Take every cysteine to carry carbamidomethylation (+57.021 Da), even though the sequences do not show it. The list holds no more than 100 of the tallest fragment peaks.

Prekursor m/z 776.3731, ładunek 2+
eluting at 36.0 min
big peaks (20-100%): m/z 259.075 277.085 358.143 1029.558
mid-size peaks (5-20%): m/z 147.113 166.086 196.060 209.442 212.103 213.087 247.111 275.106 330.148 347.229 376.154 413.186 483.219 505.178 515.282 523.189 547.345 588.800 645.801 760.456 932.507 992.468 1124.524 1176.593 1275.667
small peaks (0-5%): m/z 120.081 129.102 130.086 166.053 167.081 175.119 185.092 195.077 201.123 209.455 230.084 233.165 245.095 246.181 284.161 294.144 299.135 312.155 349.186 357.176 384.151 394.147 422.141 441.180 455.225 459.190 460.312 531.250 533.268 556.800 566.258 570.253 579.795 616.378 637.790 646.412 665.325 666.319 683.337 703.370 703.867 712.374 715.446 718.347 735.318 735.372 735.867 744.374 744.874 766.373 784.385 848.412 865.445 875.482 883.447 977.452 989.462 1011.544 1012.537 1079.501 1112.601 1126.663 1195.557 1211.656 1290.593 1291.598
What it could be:
* EM[+15.9949]VM[+15.9949]PGDNVSITVK | confident
Molecular formula: C64H110N16O24S2; Monoisotopic mass: 1550.7320 Da; Backbone bonds with an ion: 12 of 13; Protein: Elongation factor Tu (tuf1, Q0K5Z9); Protein positions: 351-364; Taxon: Cupriavidus necator; Observed mass: 1550.732 Da
Labelled peaks:
- 1029.558: y10
- 358.143: b3-H2O
- 259.075: b2-H2O
- 277.085: b2
- 505.178: b4-H2O
- 376.154: b3
- 547.345: y5
- 247.111: int. M[+15.9949]V
- 1176.593: y11
- 347.229: y3
- 515.282: y10 2+
- 147.113: y1
- 588.800: y11 2+
- 932.507: y9
- 523.189: b4
- 760.456: y7
- 1275.667: y12
- 213.087: b2-CH4SO
- 483.219: int. PGDNV
- 246.181: y2
- 1012.537: y10-NH3
- 129.102: y1-H2O
- 1112.601: y11-CH4SO
- 1211.656: y12-CH4SO
- 646.412: y6
- 1011.544: y10-H2O
- 744.874: precursor-CH4SO 2+ M+1
- 744.374: precursor-CH4SO 2+
- 201.123: int. SI
- 130.086: y1-NH3
- 579.795: y11-H2O 2+
- 312.155: b3-CH4SO
- 556.800: y11-CH4SO 2+
- 460.312: y4
- 384.151: int. PGDN
- 459.190: b4-CH4SO
- 875.482: y8
- 570.253: int. PGDNVS
- 245.095: int. M[+15.9949]P
- 394.147: int. M[+15.9949]VM[+15.9949]

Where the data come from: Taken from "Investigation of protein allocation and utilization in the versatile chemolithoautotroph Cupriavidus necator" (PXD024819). Sample: Cupriavidus necator H16. The study asks how the chemolithoautotroph Cupriavidus necator H16 allocates its proteome across growth conditions. Cells were grown in chemostats limited by fructose, formate, succinate or ammonium, with the dilution (growth) rate raised stepwise from 0.05 to 0.25 per hour. Steady-state proteomes were quantified label-free and used to constrain a resource balance analysis model. Sample details: strain: H16 (DSM 428); genome: GCA_000009285.2; material: whole cells; setting: chemostat steady state; medium: minimal medium, ammonium limitation (fructose carbon source); dilution rate: 0.25 per hour. Cleaved with trypsin. Fragmentation by HCD; spectra measured on Q Exactive HF.